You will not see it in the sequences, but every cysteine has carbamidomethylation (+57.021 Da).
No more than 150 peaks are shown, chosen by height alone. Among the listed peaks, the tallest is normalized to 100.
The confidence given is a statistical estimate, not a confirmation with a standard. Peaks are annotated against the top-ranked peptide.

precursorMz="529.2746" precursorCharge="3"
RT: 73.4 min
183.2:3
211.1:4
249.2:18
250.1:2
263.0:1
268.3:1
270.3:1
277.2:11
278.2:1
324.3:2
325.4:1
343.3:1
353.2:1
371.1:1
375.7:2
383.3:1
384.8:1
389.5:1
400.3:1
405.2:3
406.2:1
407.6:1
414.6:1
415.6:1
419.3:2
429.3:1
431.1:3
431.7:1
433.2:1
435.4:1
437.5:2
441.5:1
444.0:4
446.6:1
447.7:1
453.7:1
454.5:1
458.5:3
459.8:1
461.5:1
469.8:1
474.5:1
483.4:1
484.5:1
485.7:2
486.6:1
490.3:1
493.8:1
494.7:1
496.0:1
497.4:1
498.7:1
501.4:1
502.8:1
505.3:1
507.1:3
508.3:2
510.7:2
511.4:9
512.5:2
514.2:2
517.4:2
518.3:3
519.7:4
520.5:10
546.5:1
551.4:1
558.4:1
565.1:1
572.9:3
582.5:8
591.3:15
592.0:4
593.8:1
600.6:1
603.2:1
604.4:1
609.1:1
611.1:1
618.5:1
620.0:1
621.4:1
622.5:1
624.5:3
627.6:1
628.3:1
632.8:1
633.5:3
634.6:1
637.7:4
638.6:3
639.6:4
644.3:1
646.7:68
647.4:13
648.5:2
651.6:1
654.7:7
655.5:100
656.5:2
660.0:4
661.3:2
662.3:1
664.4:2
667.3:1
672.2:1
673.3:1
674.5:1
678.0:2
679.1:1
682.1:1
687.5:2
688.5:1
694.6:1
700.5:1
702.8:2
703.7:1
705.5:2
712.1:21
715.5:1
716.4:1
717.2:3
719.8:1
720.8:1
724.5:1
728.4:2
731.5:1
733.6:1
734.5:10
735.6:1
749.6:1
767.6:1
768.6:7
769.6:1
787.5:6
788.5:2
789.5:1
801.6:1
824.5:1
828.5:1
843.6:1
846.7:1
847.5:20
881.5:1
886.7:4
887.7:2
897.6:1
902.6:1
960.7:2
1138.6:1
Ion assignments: 249.2 -> a2 | 277.2 -> b2 | 405.2 -> b3 | 406.2 -> b3 M+1 | 517.4 -> b4-NH3 | 591.3 -> y10²⁺ | 639.6 -> y5 | 646.7 -> y11-H2O²⁺ | 655.5 -> y11²⁺ | 660.0 -> b11²⁺ | 705.5 -> b6 | 712.1 -> y12²⁺ | 768.6 -> y6 | 769.6 -> y6 M+1
Possible identities:
  YLQENGIESHFIK[+8.0142] (very strong, 99%)
Modifications: a heavy SILAC label on K13
Mass error: -0.5 ppm
Backbone bonds with an ion: 7 of 12
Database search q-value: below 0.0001
Source protein: Phosphoribosylaminoimidazole-succinocarboxamide synthase (purC, A6QFS5)
Protein positions: 57-69
Protein's organism: Staphylococcus aureus
Neutral mass: 1584.802 Da
Order not shown by the fragments: E4-G6, S9-F11, I12-K13

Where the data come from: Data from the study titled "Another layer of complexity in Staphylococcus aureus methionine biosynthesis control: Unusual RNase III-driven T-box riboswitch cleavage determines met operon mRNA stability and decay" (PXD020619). The sample analysed here came from Staphylococcus aureus subsp. aureus str. Newman. Proteolysis: trypsin. Fragmentation type: CID. Low-resolution MS/MS; allow 0.5 m/z on fragment masses.